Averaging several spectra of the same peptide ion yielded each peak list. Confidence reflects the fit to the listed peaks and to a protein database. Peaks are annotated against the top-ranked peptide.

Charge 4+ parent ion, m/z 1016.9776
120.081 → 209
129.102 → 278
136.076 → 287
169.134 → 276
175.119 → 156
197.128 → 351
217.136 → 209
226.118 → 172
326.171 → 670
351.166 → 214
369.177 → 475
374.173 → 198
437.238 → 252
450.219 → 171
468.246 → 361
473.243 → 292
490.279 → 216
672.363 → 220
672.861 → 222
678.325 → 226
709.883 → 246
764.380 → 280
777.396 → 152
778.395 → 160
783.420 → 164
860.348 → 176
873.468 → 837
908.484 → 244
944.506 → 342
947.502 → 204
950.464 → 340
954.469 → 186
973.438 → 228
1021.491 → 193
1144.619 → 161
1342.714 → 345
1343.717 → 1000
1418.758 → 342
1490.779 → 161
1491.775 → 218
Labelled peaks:
m/z 873.468: y8+
m/z 437.238: y8++
m/z 944.506: y9+
m/z 1144.619: y11+
m/z 672.861: y13++
m/z 860.348: b7+
m/z 973.438: b8+
m/z 129.102: y1-H2O+
m/z 226.118: b2-H2O+
m/z 120.081: imm(F)
Candidate sequences:
- DKNDNC[Carbamidomethyl]IIVC[Carbamidomethyl]SIEN[Deamidated]FDAMGIHTGDSITVAPAQTLTDK [uncertain, 60%]

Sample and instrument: Biological source: Escherichia coli. Spectra were acquired by HCD fragmentation.